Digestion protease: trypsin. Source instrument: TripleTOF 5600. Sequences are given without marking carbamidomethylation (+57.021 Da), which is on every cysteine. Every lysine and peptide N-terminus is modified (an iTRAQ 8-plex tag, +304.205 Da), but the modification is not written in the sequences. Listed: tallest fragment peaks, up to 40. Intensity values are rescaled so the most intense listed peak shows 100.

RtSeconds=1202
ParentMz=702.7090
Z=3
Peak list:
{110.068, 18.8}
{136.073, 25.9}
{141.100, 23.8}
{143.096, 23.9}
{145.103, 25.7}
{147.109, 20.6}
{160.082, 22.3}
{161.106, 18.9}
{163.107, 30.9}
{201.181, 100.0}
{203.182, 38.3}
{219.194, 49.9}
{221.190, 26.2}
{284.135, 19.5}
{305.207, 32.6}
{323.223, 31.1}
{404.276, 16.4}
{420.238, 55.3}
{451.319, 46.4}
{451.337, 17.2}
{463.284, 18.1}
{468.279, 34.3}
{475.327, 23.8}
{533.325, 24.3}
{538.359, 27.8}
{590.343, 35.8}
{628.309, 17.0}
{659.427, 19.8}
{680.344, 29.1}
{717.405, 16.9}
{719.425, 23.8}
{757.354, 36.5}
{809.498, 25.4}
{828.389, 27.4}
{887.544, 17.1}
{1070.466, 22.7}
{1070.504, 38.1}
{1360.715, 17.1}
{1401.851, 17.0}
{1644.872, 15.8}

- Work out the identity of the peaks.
  451.319,y(1)
538.359,y(2)
809.498,y(5)
468.279,b(1)
628.309,b(2)
757.354,b(3)
828.389,b(4)
1070.504,b(6)
136.073,imm. Y

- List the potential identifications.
  1. YCEANQVQSALSK [99%]